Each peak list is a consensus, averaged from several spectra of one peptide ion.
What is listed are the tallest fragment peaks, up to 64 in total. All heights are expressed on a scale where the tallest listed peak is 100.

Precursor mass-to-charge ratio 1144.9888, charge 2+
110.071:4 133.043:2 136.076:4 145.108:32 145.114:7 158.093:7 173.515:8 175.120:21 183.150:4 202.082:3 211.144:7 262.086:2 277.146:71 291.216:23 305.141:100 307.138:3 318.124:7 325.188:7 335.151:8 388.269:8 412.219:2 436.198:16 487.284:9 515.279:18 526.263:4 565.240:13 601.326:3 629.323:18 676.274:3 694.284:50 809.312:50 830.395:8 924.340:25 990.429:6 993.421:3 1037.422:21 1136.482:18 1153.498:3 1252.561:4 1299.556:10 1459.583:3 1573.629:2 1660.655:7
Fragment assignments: 175.12 [y1], 335.15 [y2], 436.20 [y3], 565.24 [y4], 694.28 [y5], 809.31 [y6], 924.34 [y7], 1037.42 [y8], 1136.48 [y9], 1299.56 [y10], 1459.58 [y11], 1573.63 [y12], 1660.66 [y13], 305.14 [b1], 515.28 [b3], 629.32 [b4], 830.40 [b6], 990.43 [b7], 1153.50 [b8], 1252.56 [b9], 158.09 [y1-NH3], 318.12 [y2-NH3], 676.27 [y5-H2O], 277.15 [a1], 487.28 [a3], 601.33 [a4], 183.15 [int(PL-CO)], 202.08 [int(NS)], 211.14 [int(PL)], 262.09 [int(TC(+57.02))], 325.19 [int(PLN)], 412.22 [int(PLNS)], 526.26 [int(PLNSN)], 133.04 [imm C(cam)], 136.08 [imm Y], 145.11 [tag ion]
Top hit: (+144.10)-C(+57.02)PLNSNC(+57.02)YVIDDEETC(+57.02)R [very strong]
Mods: an iTRAQ 4-plex tag on the N-terminus, carbamidomethylation on C1, carbamidomethylation on C7 and carbamidomethylation on C16; Molecular formula: C89[13C]3H145N26[15N]O35S3; Calculated monoisotopic mass: 2287.9630 Da

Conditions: In terms of species, the sample is from Plasmodium falciparum. Fragmentation was carried out by HCD.